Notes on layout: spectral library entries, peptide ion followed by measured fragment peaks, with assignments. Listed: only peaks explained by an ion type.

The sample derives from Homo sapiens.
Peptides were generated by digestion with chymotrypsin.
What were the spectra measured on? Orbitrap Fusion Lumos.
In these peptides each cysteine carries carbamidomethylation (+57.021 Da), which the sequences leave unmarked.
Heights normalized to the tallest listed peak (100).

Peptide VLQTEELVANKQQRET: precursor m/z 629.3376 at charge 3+
101.071 : 25 = immonium Q, 185.165 : 100 = a2, 213.159 : 37 = b2, 487.754 : 13 = y8^2+, 537.289 : 12 = y9^2+,
658.351 : 15 = y11^2+, 661.329 : 15 = y5, 713.863 : 9 = y12-H2O^2+, 722.872 : 22 = y12^2+, 764.395 : 12 = y13-H2O^2+,
773.395 : 64 = y13^2+, 789.425 : 13 = y6, 828.419 : 32 = y14-H2O^2+, 828.913 : 67 = y14-NH3^2+, 837.423 : 75 = y14^2+,
893.963 : 18 = y15^2+, 903.461 : 16 = y7, 974.502 : 32 = y8, 1073.569 : 16 = y9
Match probability: 0.99

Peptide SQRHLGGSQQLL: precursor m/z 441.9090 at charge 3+
101.071 : 40 = immonium Q, 110.071 : 4 = immonium H, 132.102 : 45 = y1, 198.087 : 5 = b2-H2O, 216.098 : 9 = b2,
245.186 : 16 = y2, 257.124 : 4 = internal-QQ, 311.675 : 4 = b5^2+, 330.140 : 4 = internal-GGSQ, 340.185 : 5 = b6^2+,
368.696 : 16 = b7^2+, 372.198 : 10 = b3, 403.207 : 19 = b8-H2O^2+, 412.212 : 48 = b8^2+, 467.236 : 56 = b9-H2O^2+,
476.241 : 91 = b9^2+, 509.258 : 16 = b4, 531.265 : 9 = b10-H2O^2+, 531.758 : 21 = b10-NH3^2+, 540.270 : 100 = b10^2+,
594.348 : 4 = a5, 596.812 : 7 = b11^2+, 622.341 : 21 = b5, 679.364 : 8 = b6, 736.385 : 11 = b7,
805.404 : 11 = b8-H2O, 823.416 : 10 = b8, 923.480 : 6 = a9, 951.474 : 27 = b9, 1079.532 : 5 = b10
Match probability: 0.99

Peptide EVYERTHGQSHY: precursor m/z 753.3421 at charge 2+
110.071 : 56 = immonium H, 136.076 : 14 = immonium Y, 197.104 : 11 = internal-SH-CO, 201.123 : 31 = a2, 225.098 : 21 = internal-SH,
229.118 : 14 = b2, 301.129 : 8 = y2-H2O, 319.140 : 59 = y2, 388.161 : 5 = y3-H2O, 406.171 : 34 = y3,
493.231 : 6 = y8^2+, 534.231 : 5 = y4, 550.759 : 14 = b9^2+, 557.752 : 8 = y9^2+, 585.269 : 12 = b10-H2O^2+,
591.251 : 32 = y5, 594.276 : 15 = b10^2+, 639.285 : 24 = y10^2+, 653.797 : 31 = b11-H2O^2+, 662.804 : 63 = b11^2+,
677.324 : 10 = b5, 688.816 : 12 = y11^2+, 728.302 : 10 = y6, 744.336 : 100 = precursor-H2O^2+, 778.372 : 10 = b6,
829.354 : 8 = y7, 887.430 : 8 = a7, 897.414 : 6 = b7-H2O, 915.429 : 37 = b7, 972.448 : 15 = b8,
985.461 : 7 = y8, 1072.513 : 11 = a9, 1082.496 : 6 = b9-H2O, 1083.496 : 7 = b9-H2O iso1, 1100.509 : 49 = b9,
1114.498 : 10 = y9, 1159.541 : 16 = a10, 1169.533 : 36 = b10-H2O, 1187.543 : 29 = b10, 1260.526 : 5 = y10-NH3,
1277.568 : 16 = y10
Match probability: 0.99